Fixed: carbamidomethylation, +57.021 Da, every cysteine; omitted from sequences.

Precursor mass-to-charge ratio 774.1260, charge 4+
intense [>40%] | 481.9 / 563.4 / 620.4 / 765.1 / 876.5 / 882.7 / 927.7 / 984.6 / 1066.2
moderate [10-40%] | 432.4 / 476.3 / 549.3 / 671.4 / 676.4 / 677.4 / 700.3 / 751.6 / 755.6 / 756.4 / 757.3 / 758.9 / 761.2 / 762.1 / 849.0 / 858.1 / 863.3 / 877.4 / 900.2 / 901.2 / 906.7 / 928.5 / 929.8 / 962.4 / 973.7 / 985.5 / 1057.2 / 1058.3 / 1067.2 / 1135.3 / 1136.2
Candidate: RPTCGQYVYNPNIHPGITAEFQTAAMR isolated at M+1
Confidence: 90%
PTMs: only the fixed ones | Calculated mass: 3091.4756 Da | Intensity explained: 54% | Bonds covered: 8 of 26 | Neutral mass: 3092.475 Da (M+1 peak) | Residues the ladder does not order: R1-Q6, Y9-N10, P11-E20, F21-Q22, M26-R27
Peak assignments: 549.3 [y5], 927.7 [y17++], 1066.2 [y19++], 700.3 [b6], 863.3 [b7], 432.4 [b7++], 962.4 [b8], 481.9 [b8++], 620.4 [b10++], 1135.3 [b20++], 849.0 [b22+++], 882.7 [b23+++], 929.8 [b25+++], 756.4 [y14-H2O++], 1057.2 [y19-H2O++], 563.4 [b9++ or y10++], 984.6 [y18++ or b17++]

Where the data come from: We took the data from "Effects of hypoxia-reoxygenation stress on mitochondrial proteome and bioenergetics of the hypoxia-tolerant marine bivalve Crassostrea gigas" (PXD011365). Sample: Magallana gigas. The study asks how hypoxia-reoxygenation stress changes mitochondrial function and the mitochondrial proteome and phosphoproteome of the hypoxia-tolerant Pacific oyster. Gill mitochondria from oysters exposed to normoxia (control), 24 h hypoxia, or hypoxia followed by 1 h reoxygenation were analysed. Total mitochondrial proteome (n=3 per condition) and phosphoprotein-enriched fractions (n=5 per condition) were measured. Digestion: trypsin. Low-resolution MS/MS; allow 0.5 m/z on fragment masses.